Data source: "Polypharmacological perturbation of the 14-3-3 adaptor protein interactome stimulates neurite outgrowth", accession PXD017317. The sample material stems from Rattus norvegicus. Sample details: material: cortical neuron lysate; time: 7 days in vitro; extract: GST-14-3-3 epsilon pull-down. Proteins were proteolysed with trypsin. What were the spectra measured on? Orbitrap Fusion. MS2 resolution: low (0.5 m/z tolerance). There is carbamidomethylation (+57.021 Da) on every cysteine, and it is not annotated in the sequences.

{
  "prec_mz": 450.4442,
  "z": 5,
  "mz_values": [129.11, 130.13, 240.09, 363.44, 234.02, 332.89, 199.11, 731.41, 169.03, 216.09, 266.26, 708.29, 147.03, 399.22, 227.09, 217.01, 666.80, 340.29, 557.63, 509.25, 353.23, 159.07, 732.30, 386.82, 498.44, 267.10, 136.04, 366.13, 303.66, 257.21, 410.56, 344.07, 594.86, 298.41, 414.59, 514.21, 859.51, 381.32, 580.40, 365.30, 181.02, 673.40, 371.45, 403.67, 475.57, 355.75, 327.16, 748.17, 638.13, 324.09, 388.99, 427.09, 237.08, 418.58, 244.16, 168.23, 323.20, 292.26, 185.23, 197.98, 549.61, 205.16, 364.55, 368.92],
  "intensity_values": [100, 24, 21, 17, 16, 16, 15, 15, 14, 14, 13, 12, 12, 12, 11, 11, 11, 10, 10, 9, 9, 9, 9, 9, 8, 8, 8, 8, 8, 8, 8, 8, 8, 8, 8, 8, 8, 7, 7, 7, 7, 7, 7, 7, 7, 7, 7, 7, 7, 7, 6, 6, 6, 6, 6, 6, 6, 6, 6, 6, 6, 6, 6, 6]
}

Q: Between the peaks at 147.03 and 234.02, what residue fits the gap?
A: The residue matching the gap of 86.99 is serine (S), residue mass 87.03.

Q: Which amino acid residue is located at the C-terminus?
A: It is lysine (K).

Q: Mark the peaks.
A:
mz,ion
147.03,y1 +K
234.02,y2 +S
731.41,y7
859.51,y8 +K
666.80,y12^2
129.11,b2 +AG
216.09,b3 +S
580.40,b6 +VHK
732.30,y7 M+1

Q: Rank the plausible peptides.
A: AGSVHKPAAPSEEKKPETAVSK
Est. probability: 0.99

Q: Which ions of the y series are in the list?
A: y1, y2, y7, y8 and y12.

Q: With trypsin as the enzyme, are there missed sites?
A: 1: after K14.

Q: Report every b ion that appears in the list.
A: b2, b3 and b6.